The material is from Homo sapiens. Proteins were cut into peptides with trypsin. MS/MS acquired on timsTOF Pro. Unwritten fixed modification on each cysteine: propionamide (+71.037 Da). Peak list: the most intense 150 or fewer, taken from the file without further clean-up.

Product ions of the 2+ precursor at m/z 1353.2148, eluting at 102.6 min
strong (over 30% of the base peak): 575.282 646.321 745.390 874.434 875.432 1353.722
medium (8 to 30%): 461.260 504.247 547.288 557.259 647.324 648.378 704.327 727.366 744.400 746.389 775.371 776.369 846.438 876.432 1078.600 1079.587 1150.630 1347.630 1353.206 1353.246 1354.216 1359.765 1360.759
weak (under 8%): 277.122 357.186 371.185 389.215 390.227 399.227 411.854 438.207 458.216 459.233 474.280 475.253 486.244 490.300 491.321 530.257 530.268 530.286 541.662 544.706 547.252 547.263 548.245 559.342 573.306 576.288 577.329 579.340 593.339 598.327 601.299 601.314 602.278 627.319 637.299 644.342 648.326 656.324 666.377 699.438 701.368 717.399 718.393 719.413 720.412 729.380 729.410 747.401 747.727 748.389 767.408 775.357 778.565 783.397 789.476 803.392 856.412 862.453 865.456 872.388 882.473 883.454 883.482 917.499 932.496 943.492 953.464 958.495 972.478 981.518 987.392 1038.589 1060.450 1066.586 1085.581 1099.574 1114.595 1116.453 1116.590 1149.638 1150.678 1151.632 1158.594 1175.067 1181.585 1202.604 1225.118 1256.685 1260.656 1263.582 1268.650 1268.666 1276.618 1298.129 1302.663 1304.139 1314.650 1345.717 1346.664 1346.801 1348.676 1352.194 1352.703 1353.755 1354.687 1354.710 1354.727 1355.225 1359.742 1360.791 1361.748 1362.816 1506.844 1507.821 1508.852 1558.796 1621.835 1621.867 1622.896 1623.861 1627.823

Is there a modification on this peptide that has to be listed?
The answer is no.

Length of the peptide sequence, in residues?
Its length is 26 residues.

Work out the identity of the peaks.
y4+ at 490.300 | y5+ +S at 577.329 | y6+ +A at 648.378 | y7+ +A at 719.413 | y8+ +Y at 882.473 | y10+ +PV at 1078.600 | y11+ +A at 1149.638 | y13+ +PI at 1359.765 | y14+ +F at 1506.844 | y15+ +D at 1621.867 | b4+ at 389.215 | b5+ +D at 504.247 | b6+ +A at 575.282 | b7+ +A at 646.321 | b8+ +V at 745.390 | b9+ +E at 874.434 | b13+ at 1346.664 | b16+ +PIA at 1627.823 | y8-NH3+ at 865.456 | b5-H2O+ at 486.244 | b8-H2O+ at 727.366 | b9-H2O+ at 856.412 | b10-H2O+ at 953.464 | b12-H2O+ at 1181.585 | a6+ at 547.288 | a8+ at 717.399 | a9+ at 846.438 | b6+ isotope at 576.288 | b7+ isotope at 647.324 | b7+ 2nd isotope at 648.326 | y7+ isotope at 720.412 | b8+ isotope at 746.389 | b9+ isotope at 875.432 | b9+ 2nd isotope at 876.432 | y13+ isotope at 1360.759

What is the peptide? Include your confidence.
* VAFADAAVEPIDFPIAPVYAASMVLK, confident

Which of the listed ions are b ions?
b4, b5, b6, b7, b8, b9, b13 and b16.

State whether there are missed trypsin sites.
None present.

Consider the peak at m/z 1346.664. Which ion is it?
m/z 1346.664 represents b13+, namely the first 13 residues (VAFADAAVEPIDF), charge 1+.

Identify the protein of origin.
Acetyl-CoA acetyltransferase, mitochondrial (ACAT1, P24752), residues 313 to 338.